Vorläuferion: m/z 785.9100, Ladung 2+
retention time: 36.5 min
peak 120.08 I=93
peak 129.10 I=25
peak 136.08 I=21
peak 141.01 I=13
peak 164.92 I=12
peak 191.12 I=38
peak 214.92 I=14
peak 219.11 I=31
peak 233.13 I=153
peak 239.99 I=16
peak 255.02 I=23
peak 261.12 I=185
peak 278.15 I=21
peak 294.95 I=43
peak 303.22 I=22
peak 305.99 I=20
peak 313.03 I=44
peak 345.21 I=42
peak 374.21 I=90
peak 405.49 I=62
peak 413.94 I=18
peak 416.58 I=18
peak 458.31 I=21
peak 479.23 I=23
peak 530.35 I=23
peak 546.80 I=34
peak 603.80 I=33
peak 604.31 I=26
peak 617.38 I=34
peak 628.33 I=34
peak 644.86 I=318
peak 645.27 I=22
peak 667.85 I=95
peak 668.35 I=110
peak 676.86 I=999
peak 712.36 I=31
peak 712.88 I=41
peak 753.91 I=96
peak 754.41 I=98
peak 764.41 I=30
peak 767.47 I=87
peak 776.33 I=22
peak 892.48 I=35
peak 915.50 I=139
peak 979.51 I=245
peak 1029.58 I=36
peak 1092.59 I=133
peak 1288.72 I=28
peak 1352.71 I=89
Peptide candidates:
1. FAPYLSQM(ox)SNLRK - 0.99
Elemental formula: C70H111N19O20S; Theoretical neutral mass: 1569.7973 Da; Cleavages seen: 9 of 12; Protein: PRAME family member 17 (PRAMEF17, Q5VTA0); Observed mass: 1569.805 Da; Residues whose order the peaks leave open: F1-A2, N10-L11, R12-K13
What each peak is: 120.08 imm(F), 129.10 y1-H2O, 136.08 imm(Y), 191.12 a2, 219.11 b2, 233.13 int PY-CO, 261.12 int PY, 303.22 y2, 374.21 int PYL, 479.23 b4, 530.35 y4, 546.80 y9²⁺, 617.38 y5, 628.33 y10²⁺, 644.86 y11-CH4SO²⁺, 667.85 y11-H2O²⁺, 668.35 y11-NH3²⁺, 676.86 y11²⁺, 753.91 p-CH4SO²⁺, 754.41 p-CH4SO²⁺ isotope, 764.41 y6, 892.48 y7, 915.50 y8-CH4SO, 979.51 y8, 1092.59 y9, 1352.71 y11

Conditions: The sample analysed here came from Homo sapiens. Proteolysis: trypsin. Ions fragmented via HCD.